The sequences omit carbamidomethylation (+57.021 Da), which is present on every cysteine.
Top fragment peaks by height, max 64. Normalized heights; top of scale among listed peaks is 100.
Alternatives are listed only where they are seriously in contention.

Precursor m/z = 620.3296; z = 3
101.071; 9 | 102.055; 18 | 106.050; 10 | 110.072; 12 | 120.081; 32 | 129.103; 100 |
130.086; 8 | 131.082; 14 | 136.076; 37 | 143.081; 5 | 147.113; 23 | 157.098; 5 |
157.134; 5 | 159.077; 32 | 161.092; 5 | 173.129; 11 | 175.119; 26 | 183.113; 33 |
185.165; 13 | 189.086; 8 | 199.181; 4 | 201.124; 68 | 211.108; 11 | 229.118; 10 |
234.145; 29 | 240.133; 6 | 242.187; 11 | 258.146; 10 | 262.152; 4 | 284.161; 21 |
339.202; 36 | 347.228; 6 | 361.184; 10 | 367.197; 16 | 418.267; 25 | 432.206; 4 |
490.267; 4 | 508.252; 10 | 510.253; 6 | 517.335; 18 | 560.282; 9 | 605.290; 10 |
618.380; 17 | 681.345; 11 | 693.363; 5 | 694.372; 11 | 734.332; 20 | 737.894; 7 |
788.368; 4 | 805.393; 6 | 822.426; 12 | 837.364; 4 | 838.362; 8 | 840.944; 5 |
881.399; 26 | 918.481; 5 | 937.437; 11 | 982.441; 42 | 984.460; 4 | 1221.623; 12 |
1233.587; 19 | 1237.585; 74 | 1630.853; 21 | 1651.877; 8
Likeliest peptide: EVGVLKGEEGNETVALSK
Assignment confidence: almost certain, 99%
PTMs: none; Monoisotopic mass: 1857.9684 Da; Mass error: -0.8 ppm; Matched intensity: 40%; Cleavages seen: 11 of 17; Organism: Trypanosoma brucei; Precursor neutral mass: 1857.967 Da; Order taken from the database: E1-V2, G3-V4, G7-E9, G10-E12
Identified fragments:
101.071; 9 = ? | 102.055; 18 = a1 | 106.050; 10 = ? | 110.072; 12 = ? | 120.081; 32 = ? | 129.103; 100 = y1-H2O |
130.086; 8 = y1-NH3 | 131.082; 14 = ? | 136.076; 37 = ? | 143.081; 5 = ? | 147.113; 23 = y1 | 157.098; 5 = ? |
157.134; 5 = ? | 159.077; 32 = ? | 161.092; 5 = ? | 173.129; 11 = ? | 175.119; 26 = ? | 183.113; 33 = ? |
185.165; 13 = ? | 189.086; 8 = ? | 199.181; 4 = ? | 201.124; 68 = a2 | 211.108; 11 = b2-H2O | 229.118; 10 = b2 |
234.145; 29 = y2 | 240.133; 6 = ? | 242.187; 11 = ? | 258.146; 10 = a3 | 262.152; 4 = ? | 284.161; 21 = ? |
339.202; 36 = ? | 347.228; 6 = y3 | 361.184; 10 = ? | 367.197; 16 = b4-H2O | 418.267; 25 = y4 | 432.206; 4 = ? |
490.267; 4 = ? | 508.252; 10 = ? | 510.253; 6 = ? | 517.335; 18 = y5 | 560.282; 9 = ? | 605.290; 10 = ? |
618.380; 17 = y6 | 681.345; 11 = y13²⁺ | 693.363; 5 = ? | 694.372; 11 = ? | 734.332; 20 = ? | 737.894; 7 = y14²⁺ |
788.368; 4 = ? | 805.393; 6 = ? | 822.426; 12 = ? | 837.364; 4 = ? | 838.362; 8 = ? | 840.944; 5 = ? |
881.399; 26 = ? | 918.481; 5 = y9 | 937.437; 11 = ? | 982.441; 42 = ? | 984.460; 4 = ? | 1221.623; 12 = ? |
1233.587; 19 = y12 | 1237.585; 74 = ? | 1630.853; 21 = y16 | 1651.877; 8 = ?

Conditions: The sample analysed here came from Trypanosoma brucei. Sample conditions: material: cells; time: bloodstream form. Peptides were generated by digestion with trypsin. The measurements were made on Q Exactive. Note that fragments of known charge are reported as if singly charged.